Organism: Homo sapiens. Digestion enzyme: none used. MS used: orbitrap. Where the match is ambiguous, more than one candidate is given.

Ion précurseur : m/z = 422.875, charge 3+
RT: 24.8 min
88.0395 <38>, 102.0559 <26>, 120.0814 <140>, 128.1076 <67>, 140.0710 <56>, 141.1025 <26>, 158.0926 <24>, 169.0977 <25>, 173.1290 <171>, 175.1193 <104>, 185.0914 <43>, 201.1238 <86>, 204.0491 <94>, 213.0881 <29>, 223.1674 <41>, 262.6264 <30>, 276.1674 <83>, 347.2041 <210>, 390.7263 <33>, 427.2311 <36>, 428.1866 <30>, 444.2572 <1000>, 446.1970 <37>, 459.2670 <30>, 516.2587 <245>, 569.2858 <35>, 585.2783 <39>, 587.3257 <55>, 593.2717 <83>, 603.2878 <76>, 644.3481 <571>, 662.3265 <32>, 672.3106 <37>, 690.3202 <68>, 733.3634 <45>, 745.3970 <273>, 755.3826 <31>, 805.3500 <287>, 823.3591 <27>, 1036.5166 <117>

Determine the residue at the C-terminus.
R, that is, arginine.

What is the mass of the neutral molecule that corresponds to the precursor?
A neutral mass of 1265.603 Da follows from (m/z − 1.00728) × 3.

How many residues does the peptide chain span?
Peptide length = 11 residues.

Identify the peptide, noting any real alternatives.
ETFRSSDPATR
Match confidence: 0.99

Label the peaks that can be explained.
mz,ion
175.1193,y1 +R
276.1674,y2 +T
347.2041,y3 +A
444.2572,y4 +P
1036.5166,y9
569.2858,y10 2+ +T
823.3591,b7
158.0926,y1-NH3
427.2311,y4-NH3
213.0881,b2-H2O
516.2587,b4-H2O
603.2878,b5-H2O
690.3202,b6-H2O
805.3500,b7-H2O
102.0559,a1
141.1025,int. PA-CO
169.0977,int. PA
446.1970,int. RSSD
88.0395,imm D
120.0814,imm F
Apparently also in the isolation window: VTGGANLGR/2 at m/z 422.74, with b2 201.1238, y4 459.2670, y6 587.3257, y7 644.3481, y8 745.3970